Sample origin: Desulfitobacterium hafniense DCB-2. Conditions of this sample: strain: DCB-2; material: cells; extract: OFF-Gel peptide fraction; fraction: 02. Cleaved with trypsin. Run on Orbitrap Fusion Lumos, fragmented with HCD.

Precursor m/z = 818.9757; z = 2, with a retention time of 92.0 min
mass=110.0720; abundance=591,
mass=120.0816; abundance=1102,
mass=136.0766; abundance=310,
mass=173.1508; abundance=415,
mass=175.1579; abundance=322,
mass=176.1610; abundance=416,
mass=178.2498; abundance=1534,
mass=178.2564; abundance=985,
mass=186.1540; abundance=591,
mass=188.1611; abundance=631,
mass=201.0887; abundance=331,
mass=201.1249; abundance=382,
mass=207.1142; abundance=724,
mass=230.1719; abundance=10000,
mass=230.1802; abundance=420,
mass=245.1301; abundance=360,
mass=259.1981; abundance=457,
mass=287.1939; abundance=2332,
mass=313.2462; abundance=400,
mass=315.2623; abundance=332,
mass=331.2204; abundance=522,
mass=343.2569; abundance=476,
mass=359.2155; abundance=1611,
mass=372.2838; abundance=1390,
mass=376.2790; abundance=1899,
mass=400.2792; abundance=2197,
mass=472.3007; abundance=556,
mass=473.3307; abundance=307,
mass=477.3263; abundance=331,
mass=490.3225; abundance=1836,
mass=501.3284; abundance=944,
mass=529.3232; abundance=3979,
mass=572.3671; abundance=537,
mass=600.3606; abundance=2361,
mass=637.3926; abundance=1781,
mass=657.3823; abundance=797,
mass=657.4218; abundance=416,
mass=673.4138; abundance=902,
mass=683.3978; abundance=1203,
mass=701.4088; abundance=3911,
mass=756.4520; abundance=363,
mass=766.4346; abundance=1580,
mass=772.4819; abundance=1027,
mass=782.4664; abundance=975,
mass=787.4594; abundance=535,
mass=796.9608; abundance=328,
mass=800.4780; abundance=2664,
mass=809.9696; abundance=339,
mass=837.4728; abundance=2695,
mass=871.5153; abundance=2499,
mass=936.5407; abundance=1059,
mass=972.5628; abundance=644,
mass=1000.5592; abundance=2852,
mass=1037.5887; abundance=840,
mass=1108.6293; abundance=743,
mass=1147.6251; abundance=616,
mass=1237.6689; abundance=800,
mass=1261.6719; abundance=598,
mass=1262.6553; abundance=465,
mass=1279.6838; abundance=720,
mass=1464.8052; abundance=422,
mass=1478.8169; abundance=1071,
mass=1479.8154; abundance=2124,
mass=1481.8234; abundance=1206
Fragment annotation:
y(1) 376.2790
y(2) 490.3225
y(3) 637.3926
y(4) 766.4346
y(5) 837.4728
y(6) 936.5407
y(7) 1037.5887
y(8) 1108.6293
y(9) 1237.6689
b(1) 287.1939
b(2) 400.2792
b(3) 529.3232
b(4) 600.3606
b(5) 701.4088
b(6) 800.4780
b(7) 871.5153
b(8) 1000.5592
b(9) 1147.6251
b(10) 1261.6719
b(5)-H2O 683.3978
b(6)-H2O 782.4664
a(1) 259.1981
a(2) 372.2838
a(3) 501.3284
a(4) 572.3671
a(5) 673.4138
a(6) 772.4819
a(8) 972.5628
p-H2O(2+) 809.9696
EA internal 201.0887
TV internal 201.1249
immonium F 120.0816
cleaved tag 230.1719
Suggested sequence: [TMT6plex]-GLEATVAEFNK[TMT6plex] (confidence 99%)
Calculated mass: 1635.9238 Da | Precursor mass error: +8.0 ppm | Share of listed intensity explained: 74% | Order taken from the database: none